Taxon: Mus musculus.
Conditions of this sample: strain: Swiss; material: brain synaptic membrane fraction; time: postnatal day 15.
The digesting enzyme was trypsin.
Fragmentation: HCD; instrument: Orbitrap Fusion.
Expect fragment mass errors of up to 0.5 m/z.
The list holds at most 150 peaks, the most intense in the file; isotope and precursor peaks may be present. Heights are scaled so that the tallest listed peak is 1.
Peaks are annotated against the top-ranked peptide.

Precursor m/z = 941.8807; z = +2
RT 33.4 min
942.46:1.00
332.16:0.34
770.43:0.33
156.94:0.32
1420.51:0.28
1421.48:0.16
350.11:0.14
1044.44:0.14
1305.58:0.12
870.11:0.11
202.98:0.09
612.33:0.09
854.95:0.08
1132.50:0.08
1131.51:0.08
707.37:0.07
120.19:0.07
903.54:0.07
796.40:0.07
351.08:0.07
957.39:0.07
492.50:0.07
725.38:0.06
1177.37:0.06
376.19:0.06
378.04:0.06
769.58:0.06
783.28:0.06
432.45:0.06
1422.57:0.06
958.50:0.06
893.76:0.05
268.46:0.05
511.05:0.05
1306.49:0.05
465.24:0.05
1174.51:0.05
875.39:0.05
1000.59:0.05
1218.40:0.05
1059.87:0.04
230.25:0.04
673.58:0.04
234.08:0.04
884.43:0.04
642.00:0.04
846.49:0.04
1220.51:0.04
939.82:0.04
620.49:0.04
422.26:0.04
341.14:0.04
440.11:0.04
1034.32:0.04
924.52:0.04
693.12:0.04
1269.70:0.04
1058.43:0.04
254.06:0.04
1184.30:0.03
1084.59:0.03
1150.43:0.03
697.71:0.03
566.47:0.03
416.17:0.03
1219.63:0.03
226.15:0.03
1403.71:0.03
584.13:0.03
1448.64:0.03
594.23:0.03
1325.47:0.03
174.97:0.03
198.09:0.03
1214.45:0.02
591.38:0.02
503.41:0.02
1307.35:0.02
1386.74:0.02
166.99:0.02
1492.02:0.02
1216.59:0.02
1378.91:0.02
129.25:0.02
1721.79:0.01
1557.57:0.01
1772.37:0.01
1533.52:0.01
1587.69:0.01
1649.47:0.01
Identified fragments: F immonium 120.19, a2 174.97, b2 202.98, y2 234.08, b3-H2O 332.16, b3 350.11, y4 378.04, y5 465.24, y12++ 566.47, y8 783.28, y18++ 884.43, y10 957.39, y11 1044.44, y12 1131.51, b12 1214.45, y13 1218.40, y14 1305.58, y14 13C 1306.49, y15 1420.51, y15 13C 1421.48, y16 1533.52, b17 1649.47
Shortlist:
#1 DSFIDSSSSSSNCTSGSSK (confidence 0.99)
PTMs: none
Formula: C72H115N21O36S
Precursor mass error: -3.5 ppm
Bonds covered: 14 of 18
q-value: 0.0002
Source protein: Ataxin-2 (Atxn2, O70305)
Position in protein: 811-829
Protein's organism: Mus musculus
Measured neutral mass: 1881.747 Da
Stretches of unproven order: C13-T14, G16-S17, S18-K19